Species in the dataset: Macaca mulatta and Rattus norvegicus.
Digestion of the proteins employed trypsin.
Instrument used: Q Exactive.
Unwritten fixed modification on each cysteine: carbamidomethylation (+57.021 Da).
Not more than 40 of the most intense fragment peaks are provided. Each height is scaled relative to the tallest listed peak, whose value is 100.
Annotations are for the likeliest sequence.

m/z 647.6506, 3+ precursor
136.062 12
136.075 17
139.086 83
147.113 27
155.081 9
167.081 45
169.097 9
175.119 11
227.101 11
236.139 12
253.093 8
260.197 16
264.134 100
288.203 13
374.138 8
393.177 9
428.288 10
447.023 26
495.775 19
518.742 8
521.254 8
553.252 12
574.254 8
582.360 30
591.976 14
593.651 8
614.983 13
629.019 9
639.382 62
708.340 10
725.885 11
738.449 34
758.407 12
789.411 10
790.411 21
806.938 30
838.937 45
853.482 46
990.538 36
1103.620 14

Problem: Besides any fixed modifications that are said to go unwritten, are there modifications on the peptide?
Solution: Yes; phosphorylation on S1 and oxidation on M5.

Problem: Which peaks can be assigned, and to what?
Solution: 147.113 y1 +K | 260.197 y2 +I | 428.288 y4 +PA | 582.360 y6 +PG | 639.382 y7 +G | 738.449 y8 +V | 853.482 y9 +D | 990.538 y10 +H | 495.775 y10++ | 1103.620 y11 +L | 725.885 y14++ +M(+15.99)SL | 790.411 y15++ +E | 838.937 y16++ +P | 591.976 y17+++ +P | 758.407 y15-CH4SO++ | 806.938 y16-CH4SO++ | 167.081 b2-H3PO4 | 264.134 b3-H3PO4 | 393.177 b4-H3PO4 | 553.252 b10-H3PO4++ | 708.340 b14-H3PO4++ | 614.983 parent-H3PO4+++ | 155.081 int. GP | 169.097 int. PA | 227.101 int. PE | 253.093 int. HD | 374.138 int. PEM(+15.99) | 574.254 int. PEM(+15.99)SL

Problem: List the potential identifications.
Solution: S(+79.97)PPEM(+15.99)SLLHDVGPGPAIK
Posterior probability: 90%